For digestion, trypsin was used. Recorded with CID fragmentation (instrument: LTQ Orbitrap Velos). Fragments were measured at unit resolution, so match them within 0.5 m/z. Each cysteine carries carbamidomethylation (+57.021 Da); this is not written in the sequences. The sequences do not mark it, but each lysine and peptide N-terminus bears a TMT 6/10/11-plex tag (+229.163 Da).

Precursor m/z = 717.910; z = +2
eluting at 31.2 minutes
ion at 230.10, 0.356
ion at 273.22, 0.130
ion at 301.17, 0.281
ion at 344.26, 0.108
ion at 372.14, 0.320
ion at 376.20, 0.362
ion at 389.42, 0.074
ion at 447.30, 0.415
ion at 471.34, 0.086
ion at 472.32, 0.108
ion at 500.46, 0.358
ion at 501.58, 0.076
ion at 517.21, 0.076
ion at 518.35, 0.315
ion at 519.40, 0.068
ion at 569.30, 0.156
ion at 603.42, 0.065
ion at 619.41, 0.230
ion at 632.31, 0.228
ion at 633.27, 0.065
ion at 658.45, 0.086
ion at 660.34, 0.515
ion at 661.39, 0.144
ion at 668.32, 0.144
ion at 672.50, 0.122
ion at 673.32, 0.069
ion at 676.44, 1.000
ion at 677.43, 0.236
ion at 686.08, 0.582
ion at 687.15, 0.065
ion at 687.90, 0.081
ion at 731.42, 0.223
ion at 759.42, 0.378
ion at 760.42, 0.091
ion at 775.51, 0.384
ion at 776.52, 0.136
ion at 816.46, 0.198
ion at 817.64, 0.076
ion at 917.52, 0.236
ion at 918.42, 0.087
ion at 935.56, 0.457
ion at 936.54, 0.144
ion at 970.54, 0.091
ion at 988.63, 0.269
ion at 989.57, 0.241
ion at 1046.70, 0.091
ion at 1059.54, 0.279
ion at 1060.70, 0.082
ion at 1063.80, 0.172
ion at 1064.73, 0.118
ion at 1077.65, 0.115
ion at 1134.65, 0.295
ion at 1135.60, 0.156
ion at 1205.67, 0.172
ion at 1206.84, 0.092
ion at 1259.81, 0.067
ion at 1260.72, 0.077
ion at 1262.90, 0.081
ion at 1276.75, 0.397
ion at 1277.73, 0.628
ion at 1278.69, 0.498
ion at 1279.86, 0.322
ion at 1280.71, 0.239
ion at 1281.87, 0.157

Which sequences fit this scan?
{"AAQCVGTAAK": "99%"}

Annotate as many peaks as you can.
a1 273.22; b1 301.17; a2 344.26; b2 372.14; y1 376.20; y2 447.30; a3 472.32; b3 500.46; b3 13C 501.58; y3 518.35; y3 13C 519.40; y4 619.41; a4 632.31; y5-H2O 658.45; b4 660.34; b4 13C 661.39; y5 676.44; y5 13C 677.43; a5 731.42; b5 759.42; b5 13C 760.42; y6 775.51; y6 13C 776.52; b6 816.46; b6 13C 817.64; b7 917.52; b7 13C 918.42; y7 935.56; y7 13C 936.54; b8-H2O 970.54; b8 988.63; b9 1059.54; b9 13C 1060.70; y9 1134.65; y9 13C 1135.60

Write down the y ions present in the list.
y1, y2, y3, y4, y5, y6, y7 and y9.

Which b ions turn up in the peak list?
b1, b2, b3, b4, b5, b6, b7, b8 and b9.